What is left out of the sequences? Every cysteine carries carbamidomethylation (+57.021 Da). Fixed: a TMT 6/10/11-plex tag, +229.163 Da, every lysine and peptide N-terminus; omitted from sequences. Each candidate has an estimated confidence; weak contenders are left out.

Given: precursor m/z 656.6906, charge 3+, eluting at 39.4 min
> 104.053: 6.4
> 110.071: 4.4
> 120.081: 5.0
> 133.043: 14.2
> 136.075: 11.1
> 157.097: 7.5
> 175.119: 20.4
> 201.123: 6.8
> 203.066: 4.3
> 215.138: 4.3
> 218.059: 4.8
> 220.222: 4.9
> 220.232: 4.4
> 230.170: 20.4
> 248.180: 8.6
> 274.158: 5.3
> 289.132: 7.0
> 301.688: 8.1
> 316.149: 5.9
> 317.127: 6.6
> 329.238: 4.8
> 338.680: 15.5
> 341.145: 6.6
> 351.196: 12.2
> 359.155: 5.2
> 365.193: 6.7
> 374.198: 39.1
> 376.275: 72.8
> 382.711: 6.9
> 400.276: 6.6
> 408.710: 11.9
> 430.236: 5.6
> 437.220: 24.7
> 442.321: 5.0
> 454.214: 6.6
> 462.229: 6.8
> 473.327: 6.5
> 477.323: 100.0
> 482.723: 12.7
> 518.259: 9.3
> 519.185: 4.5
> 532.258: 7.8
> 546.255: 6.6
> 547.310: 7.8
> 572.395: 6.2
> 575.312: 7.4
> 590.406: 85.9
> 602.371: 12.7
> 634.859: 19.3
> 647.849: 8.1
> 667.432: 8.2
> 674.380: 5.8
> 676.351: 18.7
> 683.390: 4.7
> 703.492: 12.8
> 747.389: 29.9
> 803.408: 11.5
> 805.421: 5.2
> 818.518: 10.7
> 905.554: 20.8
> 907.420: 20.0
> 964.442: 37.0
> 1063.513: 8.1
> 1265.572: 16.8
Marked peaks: y1 376.28; y2 477.32; y3 590.41; y4 703.49; y5 818.52; y6 905.55; b2 400.28; b3 547.31; b4 676.35; b5 747.39; b6 907.42; b7 964.44; b8 1063.51; b10 1265.57; y3-H2O 572.40; b5-CH4SO 683.39; internal GV 157.10; internal SD 203.07; internal LT 215.14; internal CG 218.06; internal SDI 316.15; internal CGV 317.13; internal GVSD 359.16; immonium M 104.05; immonium C(cam) 133.04; intact tag 230.17
Suggested sequence: AVM[+15.9949]EACGVSDILTK
Confidence in the match: 99%
Chemical formula: C78[13C]8H148N18[15N]2O27S2; Calculated monoisotopic mass: 1967.0473 Da; Precursor mass error: +1.3 ppm; Source protein: Small ribosomal subunit protein uS5 (rpsE, A0A6P1ZFA3); Precursor neutral mass: 1967.050 Da; Order not shown by the fragments: A1-V2

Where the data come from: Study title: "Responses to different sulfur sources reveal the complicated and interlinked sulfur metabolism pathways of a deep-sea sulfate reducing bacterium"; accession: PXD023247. Taxon: Oceanidesulfovibrio marinus. Experimental condition: run type: fraction series; strain: CS1; material: cells. Proteolysis was carried out with trypsin. Fragmentation: HCD; instrument: Q Exactive Plus.